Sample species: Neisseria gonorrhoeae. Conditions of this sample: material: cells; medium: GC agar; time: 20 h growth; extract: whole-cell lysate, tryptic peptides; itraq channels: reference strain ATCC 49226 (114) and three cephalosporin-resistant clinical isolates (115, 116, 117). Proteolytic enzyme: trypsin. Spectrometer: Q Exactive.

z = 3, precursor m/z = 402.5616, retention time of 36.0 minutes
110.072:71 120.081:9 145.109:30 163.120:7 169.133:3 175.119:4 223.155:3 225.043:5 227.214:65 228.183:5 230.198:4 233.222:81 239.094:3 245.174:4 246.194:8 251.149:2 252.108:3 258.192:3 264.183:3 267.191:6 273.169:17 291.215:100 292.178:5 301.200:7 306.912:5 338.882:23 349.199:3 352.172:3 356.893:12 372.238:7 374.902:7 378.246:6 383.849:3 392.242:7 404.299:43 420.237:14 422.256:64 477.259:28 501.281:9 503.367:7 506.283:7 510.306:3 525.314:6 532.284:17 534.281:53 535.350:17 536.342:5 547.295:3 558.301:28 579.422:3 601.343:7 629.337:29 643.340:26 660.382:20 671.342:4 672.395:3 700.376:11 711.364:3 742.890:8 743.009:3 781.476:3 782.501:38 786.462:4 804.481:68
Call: [iTRAQ4plex]-FGAGGHLMK[iTRAQ4plex] [0.99]
PTMs: an iTRAQ 4-plex tag on the N-terminus and an iTRAQ 4-plex tag on K9; Matched intensity: 41%; From protein: Sodium/proline symporter (putP, A0A378VSZ3); Protein's organism: Neisseria gonorrhoeae
Labelled peaks: 291.22 [y1+] | 110.07 [H immonium] | 422.26 [y2+] | 534.28 [b5+] | 145.11 [intact tag] | 477.26 [b4+] | 643.34 [a6+] | 420.24 [b3+] | 120.08 [F immonium] | 506.28 [a5+] | 392.24 [a3+] | 292.18 [b1+] | 671.34 [b6+] | 349.20 [b2+] | 672.40 [y4+] | 252.11 [int GGH] | 264.18 [a1+]
Apparently also in the isolation window: [iTRAQ4plex]-QVEGAAVLK[iTRAQ4plex] (3+, m/z 401.58): 372.24 [b2+] | 404.30 [y2+] | 501.28 [b3+] | 503.37 [y3+] | 558.30 [b4+] | 629.34 [b5+] | 700.38 [b6+]